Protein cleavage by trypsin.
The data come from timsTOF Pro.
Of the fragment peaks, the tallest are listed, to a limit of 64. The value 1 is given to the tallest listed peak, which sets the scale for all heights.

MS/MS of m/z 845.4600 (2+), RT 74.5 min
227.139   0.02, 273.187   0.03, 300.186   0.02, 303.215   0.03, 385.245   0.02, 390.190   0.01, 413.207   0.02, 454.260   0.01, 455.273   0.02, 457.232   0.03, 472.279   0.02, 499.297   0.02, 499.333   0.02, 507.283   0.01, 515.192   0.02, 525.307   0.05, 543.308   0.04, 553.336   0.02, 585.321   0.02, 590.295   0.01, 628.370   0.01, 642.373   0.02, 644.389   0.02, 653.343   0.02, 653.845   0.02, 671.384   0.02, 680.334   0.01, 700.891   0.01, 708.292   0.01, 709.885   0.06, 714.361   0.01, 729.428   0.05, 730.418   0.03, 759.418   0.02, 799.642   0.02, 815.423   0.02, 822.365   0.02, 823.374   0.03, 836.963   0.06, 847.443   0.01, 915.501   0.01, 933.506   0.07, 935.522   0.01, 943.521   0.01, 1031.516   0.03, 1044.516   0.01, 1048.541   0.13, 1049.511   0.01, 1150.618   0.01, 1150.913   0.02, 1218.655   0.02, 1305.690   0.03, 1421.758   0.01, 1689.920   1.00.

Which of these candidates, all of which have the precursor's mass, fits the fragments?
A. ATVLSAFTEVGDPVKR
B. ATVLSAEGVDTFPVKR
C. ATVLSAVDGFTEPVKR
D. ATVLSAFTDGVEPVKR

C

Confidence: high
Explained peaks: 1689.92 (p), 1048.54 (y9), 933.51 (y8), 836.96 (p-17^2), 709.89 (y13^2), 525.31 (b6-18), 729.43 (y6), 543.31 (b6), 1031.52 (y9-17), 303.22 (y2), 1305.69 (y12), 653.34 (y12^2), 653.85 (y12^2 M+1), 642.37 (b7), 759.42 (y14^2), 472.28 (b5), 499.33 (y4), 1218.66 (y11), 385.25 (b4), 700.89 (y13-18^2), 454.26 (b5-18), 628.37 (y5), 1044.52 (b11-18), 915.50 (y8-18)